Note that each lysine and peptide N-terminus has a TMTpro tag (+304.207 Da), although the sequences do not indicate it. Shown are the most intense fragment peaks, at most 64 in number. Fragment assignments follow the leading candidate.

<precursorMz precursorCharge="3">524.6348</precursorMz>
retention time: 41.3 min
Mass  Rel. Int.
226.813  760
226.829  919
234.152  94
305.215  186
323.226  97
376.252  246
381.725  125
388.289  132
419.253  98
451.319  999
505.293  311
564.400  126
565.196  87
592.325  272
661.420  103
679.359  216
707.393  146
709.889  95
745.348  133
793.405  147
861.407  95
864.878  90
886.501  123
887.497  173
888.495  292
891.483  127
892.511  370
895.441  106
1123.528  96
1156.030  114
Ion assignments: 451.319 = y1, 564.400 = y2, 376.252 = b1, 505.293 = b2, 592.325 = b3, 679.359 = b4, 793.405 = b5, 661.420 = y3-NH3, 305.215 = whole tag
Hits:
* AESSNTNLK 99%
Mods: only the fixed ones
Cleavages seen: 7 of 8
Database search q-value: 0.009
Protein match: Chemotaxis protein (B9G79_06760, A0A1Z3N797)
Protein positions: 517-525

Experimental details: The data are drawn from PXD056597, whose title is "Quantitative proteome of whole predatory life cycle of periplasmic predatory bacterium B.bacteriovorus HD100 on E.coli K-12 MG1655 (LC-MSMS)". Sample source (organism): Bdellovibrio bacteriovorus HD100. The protein sample was treated with trypsin for digestion. Which instrument? Orbitrap Fusion Lumos.